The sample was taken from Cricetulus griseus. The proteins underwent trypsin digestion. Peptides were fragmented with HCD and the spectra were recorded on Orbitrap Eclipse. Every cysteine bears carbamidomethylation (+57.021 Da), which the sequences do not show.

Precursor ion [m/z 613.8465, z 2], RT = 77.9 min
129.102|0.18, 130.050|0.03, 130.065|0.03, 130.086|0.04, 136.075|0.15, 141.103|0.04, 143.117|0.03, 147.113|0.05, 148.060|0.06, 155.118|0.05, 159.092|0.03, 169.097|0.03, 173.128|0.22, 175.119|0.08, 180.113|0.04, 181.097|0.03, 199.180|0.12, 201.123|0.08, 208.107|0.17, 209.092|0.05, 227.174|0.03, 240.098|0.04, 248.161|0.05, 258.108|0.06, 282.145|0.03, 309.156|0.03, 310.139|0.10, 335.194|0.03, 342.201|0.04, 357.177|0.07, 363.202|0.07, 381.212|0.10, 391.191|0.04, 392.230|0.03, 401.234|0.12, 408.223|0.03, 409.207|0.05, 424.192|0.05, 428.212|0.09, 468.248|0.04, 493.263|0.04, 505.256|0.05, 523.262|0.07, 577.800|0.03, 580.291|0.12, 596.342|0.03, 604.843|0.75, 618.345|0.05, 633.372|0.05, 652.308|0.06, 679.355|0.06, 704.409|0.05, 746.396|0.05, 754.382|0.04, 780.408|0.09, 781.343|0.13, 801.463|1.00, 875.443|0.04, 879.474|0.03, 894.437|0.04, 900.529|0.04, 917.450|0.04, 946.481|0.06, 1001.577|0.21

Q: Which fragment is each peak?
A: 141.103 (int. PA-CO); 169.097 (int. PA); 173.128 (int. TV-CO); 175.119 (y1); 199.180 (int. LI-CO); 201.123 (int. TV); 208.107 (b2-H2O); 209.092 (b2-NH3); 227.174 (int. LI); 309.156 (b3-H2O); 310.139 (b3-NH3); 392.230 (y7-H2O++); 401.234 (y7++); 408.223 (b4-H2O); 409.207 (b4-NH3); 604.843 (precursor-H2O++); 633.372 (y5); 704.409 (y6); 801.463 (y7); 900.529 (y8); 1001.577 (y9)

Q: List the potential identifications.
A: QPTVPATMLIR
Assignment confidence: high
Looks chimeric with: HSQAVEELAEQLEQTK, 3+, precursor 613.97. Ions: 147.113 (y1); 248.161 (y2); 424.192 (b4); 505.256 (y4); 523.262 (b5); 618.345 (y5); 746.396 (y6); 781.343 (b7); 875.443 (y7); 946.481 (y8)